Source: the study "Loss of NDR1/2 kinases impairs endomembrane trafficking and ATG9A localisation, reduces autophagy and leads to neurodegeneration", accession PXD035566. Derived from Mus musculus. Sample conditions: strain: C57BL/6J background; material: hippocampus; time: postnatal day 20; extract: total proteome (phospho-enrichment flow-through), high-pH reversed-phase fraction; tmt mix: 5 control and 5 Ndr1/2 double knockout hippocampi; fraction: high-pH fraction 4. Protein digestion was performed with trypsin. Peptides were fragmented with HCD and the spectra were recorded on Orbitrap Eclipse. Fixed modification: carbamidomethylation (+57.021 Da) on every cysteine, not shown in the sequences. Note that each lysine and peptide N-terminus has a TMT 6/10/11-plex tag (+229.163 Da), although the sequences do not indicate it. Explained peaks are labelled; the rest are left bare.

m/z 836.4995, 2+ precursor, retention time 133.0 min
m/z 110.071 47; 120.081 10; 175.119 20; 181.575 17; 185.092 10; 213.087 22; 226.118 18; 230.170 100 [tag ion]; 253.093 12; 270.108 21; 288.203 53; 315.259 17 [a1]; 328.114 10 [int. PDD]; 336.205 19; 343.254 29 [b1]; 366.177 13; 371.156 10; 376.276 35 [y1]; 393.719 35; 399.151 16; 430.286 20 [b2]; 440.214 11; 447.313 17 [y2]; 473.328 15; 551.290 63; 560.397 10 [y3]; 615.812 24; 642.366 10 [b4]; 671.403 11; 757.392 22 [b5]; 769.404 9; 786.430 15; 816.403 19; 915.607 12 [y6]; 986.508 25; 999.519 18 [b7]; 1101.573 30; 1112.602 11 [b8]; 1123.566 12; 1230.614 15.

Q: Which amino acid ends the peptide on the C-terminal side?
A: K, lysine.

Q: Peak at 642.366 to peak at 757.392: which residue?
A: The interval measures 115.026 and matches aspartate (D), residue mass 115.027.

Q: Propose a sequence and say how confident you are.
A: LSPDDLELLAK (0.99)

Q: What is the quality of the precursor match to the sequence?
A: The theoretical m/z is 836.5003, which gives an error of -0.9 ppm.

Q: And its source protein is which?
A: Ecotropic viral integration site 5 protein (Evi5, P97366), residues 78 to 88.